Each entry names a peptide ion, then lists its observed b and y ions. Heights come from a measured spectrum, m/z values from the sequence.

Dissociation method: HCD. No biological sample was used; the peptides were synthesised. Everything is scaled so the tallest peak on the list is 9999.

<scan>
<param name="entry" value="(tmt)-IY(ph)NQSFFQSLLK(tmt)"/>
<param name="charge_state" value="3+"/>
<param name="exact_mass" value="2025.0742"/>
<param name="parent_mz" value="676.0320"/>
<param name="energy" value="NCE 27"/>
<mass>376.28 489.36 602.44 689.48 817.53 828.39 915.42 1062.49 1209.55</mass>
<y>7201 9999 3300 5800 1999 1100 1899 3501 1899</y>
<assignment>"y1" "y2" "y3" "y4" "y5" "b4" "b5" "b6" "b7"</assignment>
</scan>

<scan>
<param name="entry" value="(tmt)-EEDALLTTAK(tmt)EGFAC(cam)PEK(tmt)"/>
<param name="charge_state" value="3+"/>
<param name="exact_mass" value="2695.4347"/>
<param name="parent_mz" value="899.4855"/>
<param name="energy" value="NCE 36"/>
<mass>359.21 376.28 488.26 505.32 602.37 603.28 674.32 762.40 765.94 787.40 797.94 830.46 833.44 848.46 858.97 900.49 932.51 955.53 968.03 980.51 1001.54 1037.53 1047.59 1102.58 1166.57 1173.62</mass>
<y>600 1700 500 100 1899 2099 1000 800 300 1200 200 400 600 200 200 9999 300 200 200 200 300 700 200 200 400 200</y>
<assignment>"b1" "y1" "b2" "y2" "y3" "b3" "b4" "y4" "b10++" "b5" "y10++" "b11++" "y5" "y11++" "b12++" "b6" "b13++" "y13++" "b14++" "y6" "b7" "y7" "y15++" "b8" "y8" "b9"</assignment>
</scan>

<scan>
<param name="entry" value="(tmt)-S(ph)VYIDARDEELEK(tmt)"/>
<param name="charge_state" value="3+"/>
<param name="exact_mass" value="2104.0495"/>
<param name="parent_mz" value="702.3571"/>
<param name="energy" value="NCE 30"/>
<mass>376.28 397.17 505.32 557.78 609.83 615.29 618.40 659.30 667.34 679.81 723.89 744.33 747.45 772.38 805.42 854.95 876.49 887.41 991.51</mass>
<y>800 400 400 100 9999 200 400 200 300 100 200 100 300 200 300 400 100 1300 200</y>
<assignment>"y1" "b1" "y2" "b7++" "y8++" "b8++" "y3" "b3" "y9++" "b9++" "y10++" "b10++" "y4" "b4" "y11++" "y12++" "y5" "b5" "y6"</assignment>
</scan>

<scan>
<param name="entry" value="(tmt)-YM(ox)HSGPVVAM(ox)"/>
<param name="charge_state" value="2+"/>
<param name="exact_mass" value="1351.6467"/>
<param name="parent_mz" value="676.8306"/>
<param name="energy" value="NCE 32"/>
<mass>166.05 237.09 336.16 393.23 411.19 459.72 509.25 532.28 540.27 558.79 589.30 594.31 676.33 677.33 764.36 821.38 1017.50 1116.57 1187.61</mass>
<y>2099 2300 700 200 2300 2700 9999 300 500 4799 200 2300 900 2199 1300 1600 1400 1000 200</y>
<assignment>"y1" "y2" "y3" "b1" "b5++" "b6++" "b7++" "y5" "b2" "b8++" "y6" "b9++" "y7" "b3" "b4" "b5" "b7" "b8" "b9"</assignment>
</scan>

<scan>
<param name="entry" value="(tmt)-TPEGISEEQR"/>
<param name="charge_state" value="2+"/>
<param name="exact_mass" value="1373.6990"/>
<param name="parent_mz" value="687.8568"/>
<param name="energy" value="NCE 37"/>
<mass>175.12 303.18 331.22 432.22 522.75 557.31 561.26 614.33 648.29 727.42 761.38 814.45 818.40 943.49 947.44 1044.50 1072.54 1200.59</mass>
<y>3200 3100 6401 1400 300 1200 300 1500 900 1600 300 900 3000 1500 600 9999 1500 900</y>
<assignment>"y1" "y2" "b1" "y3" "y9++" "b3" "y4" "b4" "y5" "b5" "y6" "b6" "y7" "b7" "y8" "y9" "b8" "b9"</assignment>
</scan>

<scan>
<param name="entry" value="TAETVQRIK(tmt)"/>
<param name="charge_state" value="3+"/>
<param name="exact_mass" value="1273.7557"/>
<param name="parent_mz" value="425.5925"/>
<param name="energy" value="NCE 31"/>
<mass>173.09 302.13 323.23 376.28 387.26 436.80 487.32 489.36 551.84 587.36</mass>
<y>1700 200 200 1600 700 900 3999 300 9999 3501</y>
<assignment>"b2" "b3" "y3++" "y1" "y4++" "y5++" "y6++" "y2" "y7++" "y8++"</assignment>
</scan>

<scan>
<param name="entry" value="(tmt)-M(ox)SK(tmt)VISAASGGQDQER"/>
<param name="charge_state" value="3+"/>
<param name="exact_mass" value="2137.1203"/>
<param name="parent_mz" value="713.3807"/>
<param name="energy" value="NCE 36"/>
<mass>175.12 304.16 377.21 411.25 432.22 460.79 517.33 547.25 560.84 596.36 631.88 659.32 675.40 703.91 732.33 789.35 796.45 821.50 837.95 853.96 876.38 881.47 947.42 982.51 1018.45 1105.49 1218.57 1317.64</mass>
<y>7162 597 746 1045 9999 2239 2536 895 1642 2090 1642 298 1045 448 746 3134 448 746 3432 2090 4477 4477 3879 746 3432 8505 3283 1194</y>
<assignment>"y1" "y2" "b1" "b3++" "y3" "b4++" "b5++" "y4" "b6++" "b7++" "b8++" "y13++" "b9++" "b10++" "y6" "y7" "b12++" "b3" "y14++" "b13++" "y8" "y15++" "y9" "b15++" "y10" "y11" "y12" "y13"</assignment>
</scan>

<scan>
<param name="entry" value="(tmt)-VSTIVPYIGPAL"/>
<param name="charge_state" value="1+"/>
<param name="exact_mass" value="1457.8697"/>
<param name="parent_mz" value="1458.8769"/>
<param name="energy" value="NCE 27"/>
<mass>300.19 329.24 357.21 416.27 470.30 517.32 630.40 729.47 730.41 826.52 829.48 989.59 1102.67 1159.69 1327.78</mass>
<y>200 200 300 100 300 400 2300 9999 2900 200 500 1400 3200 1100 200</y>
<assignment>"y3" "b1" "y4" "b2" "y5" "b3" "b4" "b5" "y7" "b6" "y8" "b7" "b8" "b9" "b11"</assignment>
</scan>

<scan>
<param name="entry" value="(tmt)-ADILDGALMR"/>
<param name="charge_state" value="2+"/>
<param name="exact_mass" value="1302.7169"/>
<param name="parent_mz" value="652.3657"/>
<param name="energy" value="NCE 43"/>
<mass>175.12 301.21 306.16 416.23 419.24 490.28 529.32 547.30 642.40 662.33 757.43 775.41 814.45 885.49 888.50 998.57 1003.52</mass>
<y>6201 1400 700 6801 300 200 2900 9999 1200 400 2500 600 2600 2600 1600 400 300</y>
<assignment>"y1" "b1" "y2" "b2" "y3" "y4" "b3" "y5" "b4" "y6" "b5" "y7" "b6" "b7" "y8" "b8" "y9"</assignment>
</scan>

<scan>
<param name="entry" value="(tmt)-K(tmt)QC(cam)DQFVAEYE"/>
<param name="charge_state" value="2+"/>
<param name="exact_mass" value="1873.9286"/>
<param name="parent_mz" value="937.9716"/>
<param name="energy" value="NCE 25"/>
<mass>148.06 311.12 440.17 511.20 559.81 587.43 610.27 633.34 682.87 718.39 782.91 864.45 885.40 990.54 1118.60 1265.67 1364.74</mass>
<y>200 1100 100 200 800 300 200 2500 6298 4799 9999 4199 500 1100 400 200 200</y>
<assignment>"y1" "y2" "y3" "y4" "b5++" "b1" "y5" "b6++" "b7++" "b8++" "b9++" "b10++" "y7" "b4" "b5" "b6" "b7"</assignment>
</scan>

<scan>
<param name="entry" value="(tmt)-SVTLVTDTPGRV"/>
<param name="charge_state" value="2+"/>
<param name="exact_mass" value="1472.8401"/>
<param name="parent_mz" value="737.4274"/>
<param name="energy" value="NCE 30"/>
<mass>416.27 428.26 517.32 529.31 630.40 644.34 678.89 729.47 745.38 830.52 844.45 945.55 957.54 1046.59 1058.58</mass>
<y>900 1000 900 9999 1300 200 1600 1600 800 400 600 6899 300 1000 500</y>
<assignment>"b2" "y4" "b3" "y5" "b4" "y6" "b11++" "b5" "y7" "b6" "y8" "b7" "y9" "b8" "y10"</assignment>
</scan>